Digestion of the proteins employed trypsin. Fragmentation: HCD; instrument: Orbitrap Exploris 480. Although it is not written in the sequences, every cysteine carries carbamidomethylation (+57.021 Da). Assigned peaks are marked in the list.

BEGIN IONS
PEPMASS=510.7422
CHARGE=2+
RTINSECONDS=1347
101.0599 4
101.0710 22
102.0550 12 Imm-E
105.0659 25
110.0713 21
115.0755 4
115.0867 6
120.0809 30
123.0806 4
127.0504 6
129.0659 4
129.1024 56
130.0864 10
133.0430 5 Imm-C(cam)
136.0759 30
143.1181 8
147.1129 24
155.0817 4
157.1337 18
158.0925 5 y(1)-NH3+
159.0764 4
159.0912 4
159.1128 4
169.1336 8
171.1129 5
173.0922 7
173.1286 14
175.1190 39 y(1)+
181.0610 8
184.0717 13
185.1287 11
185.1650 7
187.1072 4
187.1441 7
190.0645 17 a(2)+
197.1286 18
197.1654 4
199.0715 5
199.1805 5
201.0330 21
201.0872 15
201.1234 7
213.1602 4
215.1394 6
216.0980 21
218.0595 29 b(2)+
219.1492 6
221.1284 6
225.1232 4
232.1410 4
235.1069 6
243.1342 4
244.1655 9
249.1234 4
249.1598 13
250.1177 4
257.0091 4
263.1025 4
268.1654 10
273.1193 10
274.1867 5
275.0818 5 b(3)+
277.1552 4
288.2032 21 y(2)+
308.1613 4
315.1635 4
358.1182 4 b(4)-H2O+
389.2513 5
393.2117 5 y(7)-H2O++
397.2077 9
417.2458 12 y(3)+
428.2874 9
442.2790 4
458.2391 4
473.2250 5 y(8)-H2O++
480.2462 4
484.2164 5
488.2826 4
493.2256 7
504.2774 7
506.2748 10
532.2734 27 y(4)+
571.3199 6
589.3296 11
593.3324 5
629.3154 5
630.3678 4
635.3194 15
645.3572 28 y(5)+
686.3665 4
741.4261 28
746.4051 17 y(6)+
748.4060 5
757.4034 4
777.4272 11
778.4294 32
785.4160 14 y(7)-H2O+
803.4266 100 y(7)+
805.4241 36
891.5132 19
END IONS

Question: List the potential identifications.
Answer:
1. GCGTIDELR	0.99

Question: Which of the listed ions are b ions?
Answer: b2 and b3.

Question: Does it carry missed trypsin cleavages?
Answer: Missed sites: 0.